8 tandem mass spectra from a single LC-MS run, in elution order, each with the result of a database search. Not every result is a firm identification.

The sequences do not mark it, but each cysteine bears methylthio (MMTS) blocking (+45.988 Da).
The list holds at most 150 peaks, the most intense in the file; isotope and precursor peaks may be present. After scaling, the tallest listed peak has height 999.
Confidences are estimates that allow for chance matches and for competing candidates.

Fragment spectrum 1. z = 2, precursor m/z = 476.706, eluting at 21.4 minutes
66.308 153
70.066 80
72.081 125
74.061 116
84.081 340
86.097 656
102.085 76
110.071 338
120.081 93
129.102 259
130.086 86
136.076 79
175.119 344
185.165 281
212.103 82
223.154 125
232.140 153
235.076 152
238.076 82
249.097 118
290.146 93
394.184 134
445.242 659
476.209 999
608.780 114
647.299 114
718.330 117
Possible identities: {"M[Oxidation]SASDPNSK": 0.90}
Modified residues: oxidation on M1
Elemental formula: C36H61N11O17S
Share of listed intensity explained: 33%
Protein match: Tyrosine--tRNA ligase, cytoplasmic (TYS1, P36421)
Residues: 228-236
Organism: Saccharomyces cerevisiae
Observed mass: 951.397 Da
Fragment matches: {"70.07": "imm. P", "84.08": "imm. K-NH3", "129.10": "y(1)-H2O", "130.09": "y(1)-NH3", "235.08": "b(2)", "394.18": "y(8)-H2O++", "445.24": "y(4)", "647.30": "y(6)", "718.33": "y(7)"}

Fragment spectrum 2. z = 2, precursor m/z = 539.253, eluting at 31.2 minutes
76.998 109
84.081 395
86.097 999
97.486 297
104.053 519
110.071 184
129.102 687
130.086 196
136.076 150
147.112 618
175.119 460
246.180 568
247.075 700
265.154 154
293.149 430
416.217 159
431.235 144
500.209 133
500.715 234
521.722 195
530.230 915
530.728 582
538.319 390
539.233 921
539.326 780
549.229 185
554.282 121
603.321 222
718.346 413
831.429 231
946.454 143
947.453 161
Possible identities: {"MDLDNGERK": 0.99}
Modified residues: none
Elemental formula: C42H72N14O17S
Share of listed intensity explained: 44%
Protein match: Fatty acid synthase subunit alpha (FAS2, P19097)
Residues: 352-360
Organism: Saccharomyces cerevisiae
Observed mass: 1076.491 Da
Fragment matches: {"84.08": "imm. K-NH3", "86.10": "imm. L/I", "104.05": "imm. M", "129.10": "y(1)-H2O", "130.09": "y(1)-NH3", "147.11": "y(1)", "247.08": "b(2)", "416.22": "y(7)++", "603.32": "y(5)", "718.35": "y(6)", "831.43": "y(7)", "946.45": "y(8)", "947.45": "y(8) 13C"}

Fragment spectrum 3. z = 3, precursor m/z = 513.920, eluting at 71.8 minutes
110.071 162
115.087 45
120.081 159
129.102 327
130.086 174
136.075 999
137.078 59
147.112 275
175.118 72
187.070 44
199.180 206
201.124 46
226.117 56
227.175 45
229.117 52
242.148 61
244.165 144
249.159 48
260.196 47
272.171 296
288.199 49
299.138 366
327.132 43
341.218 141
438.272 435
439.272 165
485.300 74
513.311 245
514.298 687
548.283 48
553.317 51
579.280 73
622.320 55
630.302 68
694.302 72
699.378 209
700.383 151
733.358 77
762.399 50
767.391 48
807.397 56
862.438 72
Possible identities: {"KNTFGANIDM[Oxidation]DGIK": 0.90}
Modified residues: oxidation on M10
Elemental formula: C65H106N18O23S
Share of listed intensity explained: 21%
Protein match: Uncharacterized protein RSN1 (RSN1, Q03516)
Residues: 728-741
Organism: Saccharomyces cerevisiae
Observed mass: 1538.738 Da
Fragment matches: {"120.08": "imm. F", "129.10": "y(1)-H2O", "130.09": "y(1)-NH3", "147.11": "y(1)", "226.12": "b(2)-NH3", "260.20": "y(2)", "548.28": "b(5)", "579.28": "y(5)", "694.30": "y(6)", "733.36": "b(7)", "807.40": "y(7)"}

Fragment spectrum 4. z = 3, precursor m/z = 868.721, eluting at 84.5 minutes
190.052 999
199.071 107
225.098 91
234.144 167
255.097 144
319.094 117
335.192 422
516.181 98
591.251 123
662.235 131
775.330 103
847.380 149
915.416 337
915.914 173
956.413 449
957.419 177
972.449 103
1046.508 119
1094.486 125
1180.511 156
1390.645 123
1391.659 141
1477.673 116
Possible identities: {"[Acetyl]-M[Oxidation]ESQQLSQHSPISHGSACASVTSK": 0.90}
Modified residues: acetylation on the N-terminus and oxidation on M1
Elemental formula: C104H170N32O40S3
Share of listed intensity explained: 88%
Observed mass: 2603.141 Da
Fragment matches: {"190.05": "b(1)", "225.10": "int(HS)", "234.14": "y(2)", "255.10": "b(2)-CH4SO", "319.09": "b(2)", "335.19": "y(3)", "516.18": "b(4)-H2O", "662.24": "b(5)", "775.33": "b(6)", "847.38": "precursor-CH4SO+++", "915.42": "y(18)++", "915.91": "y(18)++ 13C", "956.41": "y(10)", "957.42": "y(10) 13C", "1180.51": "y(12)", "1390.65": "y(14)", "1391.66": "y(14) 13C", "1477.67": "y(15)"}

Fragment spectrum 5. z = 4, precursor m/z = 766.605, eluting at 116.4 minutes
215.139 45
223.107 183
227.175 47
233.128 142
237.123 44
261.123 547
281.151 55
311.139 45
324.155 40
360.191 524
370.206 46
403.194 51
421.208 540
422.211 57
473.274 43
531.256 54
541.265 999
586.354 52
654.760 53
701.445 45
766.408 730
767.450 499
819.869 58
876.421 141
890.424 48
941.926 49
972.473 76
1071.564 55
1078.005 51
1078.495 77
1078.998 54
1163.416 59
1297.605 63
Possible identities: {"KSGSNEEHKDGQPLMLMNSAM[Oxidation]NVQPTGF": 0.60, "KSGSNEEHKDGQPLMLM[Oxidation]NSAMNVQPTGF": 0.25}
The doubt is over which residue is modified.
Protein match: Clathrin heavy chain (CHC1, P22137)
Residues: 1626-1653
Organism: Saccharomyces cerevisiae
Observed mass: 3062.391 Da
Fragment matches for the first candidate: {"223.11": "y(2)", "324.16": "y(3)", "360.19": "b(4)", "403.19": "y(4)-H2O", "421.21": "y(4)", "422.21": "y(4) 13C", "531.26": "y(5)-H2O", "819.87": "b(15)++", "876.42": "b(16)++", "941.93": "b(17)++", "1078.01": "b(20)++"}

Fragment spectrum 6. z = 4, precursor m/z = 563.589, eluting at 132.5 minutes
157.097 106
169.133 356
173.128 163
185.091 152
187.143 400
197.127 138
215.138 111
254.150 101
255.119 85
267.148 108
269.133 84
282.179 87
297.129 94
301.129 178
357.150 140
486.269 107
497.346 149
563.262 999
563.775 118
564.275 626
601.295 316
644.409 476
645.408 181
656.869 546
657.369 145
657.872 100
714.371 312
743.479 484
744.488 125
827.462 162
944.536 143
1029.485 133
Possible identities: {"KALAIFVPVPSLAGFHKVQTK": 0.90}
Modified residues: none
Elemental formula: C108H175N27O25
Share of listed intensity explained: 32%
Protein match: Small ribosomal subunit protein eS7A (RPS7A, P26786)
Residues: 56-76
Organism: Saccharomyces cerevisiae
Observed mass: 2250.327 Da
Fragment matches: {"497.35": "b(5)", "644.41": "b(6)", "645.41": "b(6) 13C", "656.87": "y(12)++", "657.37": "y(12)++ 13C", "657.87": "y(12)++ 13C2", "743.48": "b(7)", "744.49": "b(7) 13C", "944.54": "y(8)"}

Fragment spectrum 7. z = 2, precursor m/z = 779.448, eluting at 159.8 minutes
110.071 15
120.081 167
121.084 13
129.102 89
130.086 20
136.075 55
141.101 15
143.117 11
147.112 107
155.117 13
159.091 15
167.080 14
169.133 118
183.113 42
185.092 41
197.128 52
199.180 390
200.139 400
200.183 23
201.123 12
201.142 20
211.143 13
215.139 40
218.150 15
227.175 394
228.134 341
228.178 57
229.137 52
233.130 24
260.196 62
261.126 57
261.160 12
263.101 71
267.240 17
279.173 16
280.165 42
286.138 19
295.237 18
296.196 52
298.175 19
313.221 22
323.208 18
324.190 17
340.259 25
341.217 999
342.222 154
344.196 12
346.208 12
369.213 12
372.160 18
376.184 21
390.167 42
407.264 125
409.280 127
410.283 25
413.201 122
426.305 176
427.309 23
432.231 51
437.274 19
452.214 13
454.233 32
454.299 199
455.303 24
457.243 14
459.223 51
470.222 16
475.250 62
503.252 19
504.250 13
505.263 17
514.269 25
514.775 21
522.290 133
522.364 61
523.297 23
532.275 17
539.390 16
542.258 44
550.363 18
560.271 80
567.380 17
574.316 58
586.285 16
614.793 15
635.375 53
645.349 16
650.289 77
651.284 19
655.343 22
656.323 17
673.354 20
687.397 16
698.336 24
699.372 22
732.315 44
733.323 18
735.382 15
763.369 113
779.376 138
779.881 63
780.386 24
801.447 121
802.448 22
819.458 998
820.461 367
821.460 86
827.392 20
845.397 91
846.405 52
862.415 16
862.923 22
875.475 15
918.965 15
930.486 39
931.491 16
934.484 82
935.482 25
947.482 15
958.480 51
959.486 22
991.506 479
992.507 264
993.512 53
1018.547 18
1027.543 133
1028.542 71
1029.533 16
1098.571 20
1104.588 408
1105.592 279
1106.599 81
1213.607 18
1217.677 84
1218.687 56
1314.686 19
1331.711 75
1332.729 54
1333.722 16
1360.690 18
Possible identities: {"ILNILGDPSIDFLK": 0.99}
Modified residues: none
Elemental formula: C73H120N16O21
Share of listed intensity explained: 75%
Protein match: Nuclear migration protein NUM1 (NUM1, Q00402)
Residues: 1657-1670
Organism: Saccharomyces cerevisiae
Observed mass: 1556.881 Da
Fragment matches: {"120.08": "imm. F", "121.08": "imm. F 13C", "129.10": "y(1)-H2O", "130.09": "y(1)-NH3", "147.11": "y(1)", "167.08": "int(PS-H2O)", "183.11": "int(SI-H2O)", "185.09": "int(PS)", "199.18": "a(2)", "200.14": "int(LN-CO)", "200.18": "a(2) 13C", "201.12": "int(SI)", "201.14": "int(LN-CO) 13C", "227.18": "b(2)", "228.13": "int(LN)", "228.18": "b(2) 13C", "229.14": "int(LN) 13C", "260.20": "y(2)", "261.16": "int(FL)", "263.10": "int(DF)", "280.17": "int(PSI-H2O)", "286.14": "int(LGD)", "298.18": "int(PSI)", "313.22": "a(3)", "323.21": "b(3)-H2O", "324.19": "b(3)-NH3", "341.22": "b(3)", "342.22": "b(3) 13C", "376.18": "int(IDF)", "407.26": "y(3)", "413.20": "int(DPSI)", "426.31": "a(4)", "427.31": "a(4) 13C", "437.27": "b(4)-NH3", "454.30": "b(4)", "455.30": "b(4) 13C", "505.26": "y(4)-NH3", "522.29": "y(4)", "523.30": "y(4) 13C", "539.39": "a(5)", "550.36": "b(5)-NH3", "560.27": "int(PSIDF)", "567.38": "b(5)", "635.38": "y(5)", "673.35": "int(PSIDFL)", "801.45": "y(7)-H2O", "802.45": "y(7)-H2O 13C", "819.46": "y(7)", "820.46": "y(7) 13C", "821.46": "y(7) 13C2", "934.48": "y(8)", "935.48": "y(8) 13C", "991.51": "y(9)", "992.51": "y(9) 13C", "993.51": "y(9) 13C2", "1104.59": "y(10)", "1105.59": "y(10) 13C", "1106.60": "y(10) 13C2", "1217.68": "y(11)", "1218.69": "y(11) 13C", "1314.69": "y(12)-NH3", "1331.71": "y(12)"}

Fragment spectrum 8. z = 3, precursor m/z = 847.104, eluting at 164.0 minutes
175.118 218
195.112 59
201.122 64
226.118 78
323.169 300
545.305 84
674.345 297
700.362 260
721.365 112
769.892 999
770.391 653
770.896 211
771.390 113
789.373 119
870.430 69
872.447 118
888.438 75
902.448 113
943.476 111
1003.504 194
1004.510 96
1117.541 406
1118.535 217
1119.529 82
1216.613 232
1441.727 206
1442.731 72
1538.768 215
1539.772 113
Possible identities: {"EAFNLEALLPPQVNTLDEQLER": 0.99}
Modified residues: none
Elemental formula: C112H179N29O38
Share of listed intensity explained: 89%
Protein match: NAD-dependent malic enzyme, mitochondrial (MAE1, P36013)
Residues: 121-142
Organism: Saccharomyces cerevisiae
Observed mass: 2538.290 Da
Fragment matches: {"175.12": "y(1)", "195.11": "int(PP)", "226.12": "int(PQ)", "323.17": "int(PPQ)", "545.31": "y(4)", "674.35": "y(5)", "721.37": "y(12)++", "769.89": "y(13)++", "770.39": "y(13)++ 13C", "770.90": "y(13)++ 13C2", "789.37": "y(6)", "870.43": "b(8)-H2O", "888.44": "b(8)", "902.45": "y(7)", "1003.50": "y(8)", "1004.51": "y(8) 13C", "1117.54": "y(9)", "1118.54": "y(9) 13C", "1119.53": "y(9) 13C2", "1216.61": "y(10)", "1441.73": "y(12)", "1442.73": "y(12) 13C", "1538.77": "y(13)", "1539.77": "y(13) 13C"}

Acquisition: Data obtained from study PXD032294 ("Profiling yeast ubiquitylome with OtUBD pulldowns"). organism=Saccharomyces cerevisiae. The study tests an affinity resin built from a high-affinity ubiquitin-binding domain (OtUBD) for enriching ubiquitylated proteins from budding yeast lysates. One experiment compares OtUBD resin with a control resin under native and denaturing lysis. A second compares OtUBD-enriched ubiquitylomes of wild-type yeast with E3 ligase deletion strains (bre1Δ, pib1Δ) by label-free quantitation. Experimental condition: material: whole cell lysate, affinity pulldown eluate; medium: YPD; time: mid-exponential phase. Cleavage enzyme: trypsin. MS used: Q Exactive.